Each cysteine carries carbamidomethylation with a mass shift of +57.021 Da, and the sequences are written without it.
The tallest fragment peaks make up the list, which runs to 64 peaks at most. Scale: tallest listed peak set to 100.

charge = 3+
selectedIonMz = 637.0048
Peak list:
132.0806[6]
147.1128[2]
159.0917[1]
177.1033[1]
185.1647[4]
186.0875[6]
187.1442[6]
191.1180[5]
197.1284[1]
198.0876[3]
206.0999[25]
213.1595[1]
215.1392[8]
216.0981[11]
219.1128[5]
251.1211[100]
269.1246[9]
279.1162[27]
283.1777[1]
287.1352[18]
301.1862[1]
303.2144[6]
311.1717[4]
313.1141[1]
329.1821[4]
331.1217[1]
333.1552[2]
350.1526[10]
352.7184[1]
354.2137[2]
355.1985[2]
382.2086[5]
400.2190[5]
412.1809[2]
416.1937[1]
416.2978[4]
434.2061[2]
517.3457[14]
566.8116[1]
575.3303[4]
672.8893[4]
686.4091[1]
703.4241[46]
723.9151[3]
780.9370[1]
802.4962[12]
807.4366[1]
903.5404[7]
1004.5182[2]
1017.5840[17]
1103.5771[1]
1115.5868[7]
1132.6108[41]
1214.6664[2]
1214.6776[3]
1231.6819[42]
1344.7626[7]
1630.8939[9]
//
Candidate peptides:
  MFANTLVDNTVWTLRK	very strong
Mods: none
Chemical formula: C86H137N23O24S
Theoretical neutral mass: 1907.9928 Da
Bond coverage: 13 of 15
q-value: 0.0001
Source protein: 50S ribosomal protein L18e (rpl18e, A0A060HBP6)
Protein positions: 1-16
Measured neutral mass: 1907.993 Da
Peak annotations: 147.1128 [y1+] | 159.0917 [imm(W)] | 185.1647 [internal LV-CO] | 186.0875 [internal AN] | 187.1442 [internal TL-CO] | 191.1180 [internal FA-CO] | 197.1284 [internal TL-H2O] | 198.0876 [internal NT-H2O] | 213.1595 [internal LV] | 215.1392 [internal TL] | 216.0981 [internal NT] | 219.1128 [internal FA] | 251.1211 [a2+] | 269.1246 [internal ANT-H2O] | 279.1162 [b2+] | 287.1352 [internal ANT] | 303.2144 [y2+] | 311.1717 [internal NTL-H2O] | 329.1821 [internal NTL] | 333.1552 [internal FAN] | 350.1526 [b3+] | 400.2190 [internal ANTL] | 416.2978 [y3+] | 434.2061 [internal FANT] | 517.3457 [y4+] | 566.8116 [y9++] | 672.8893 [y11++] | 703.4241 [y5+] | 802.4962 [y6+] | 807.4366 [y14-NH3++] | 903.5404 [y7+] | 1017.5840 [y8+] | 1115.5868 [y9-NH3+] | 1132.6108 [y9+] | 1231.6819 [y10+] | 1344.7626 [y11+] | 1630.8939 [y14+]

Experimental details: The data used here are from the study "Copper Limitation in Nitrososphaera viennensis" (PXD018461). The analysed material came from Nitrososphaera viennensis EN76. Recorded for this sample: strain: EN76; material: cells; treatment: copper limitation (TETA chelator); time: 13 days; extract: TRIzol protein extract. Digestion protease: trypsin. Source instrument: Q Exactive Plus. Processing: isotope clusters collapsed and converted to charge 1; other peaks left as measured.